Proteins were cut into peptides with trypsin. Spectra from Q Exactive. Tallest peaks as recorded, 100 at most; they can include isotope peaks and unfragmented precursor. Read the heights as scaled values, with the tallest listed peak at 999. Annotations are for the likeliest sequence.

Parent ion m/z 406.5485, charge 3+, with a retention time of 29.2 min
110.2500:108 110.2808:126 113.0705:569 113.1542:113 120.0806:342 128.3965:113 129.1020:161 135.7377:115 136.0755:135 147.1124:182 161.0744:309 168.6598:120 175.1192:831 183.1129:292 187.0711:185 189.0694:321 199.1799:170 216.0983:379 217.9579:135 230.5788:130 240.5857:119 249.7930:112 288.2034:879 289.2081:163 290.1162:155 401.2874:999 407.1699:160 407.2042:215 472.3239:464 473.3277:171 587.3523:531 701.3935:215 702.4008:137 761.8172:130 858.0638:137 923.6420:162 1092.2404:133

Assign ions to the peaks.
161.0744 a2 | 175.1192 y1 | 187.0711 internal-DA | 189.0694 b2 | 216.0983 internal-TN | 288.2034 y2 | 289.2081 y2 M+1 | 290.1162 b3 | 401.2874 y3 | 472.3239 y4 | 473.3277 y4 M+1 | 587.3523 y5 | 701.3935 y6 | 702.4008 y6 M+1

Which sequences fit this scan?
* GMTNINDALLR (confidence 99%)

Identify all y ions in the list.
y1, y2, y3, y4, y5 and y6.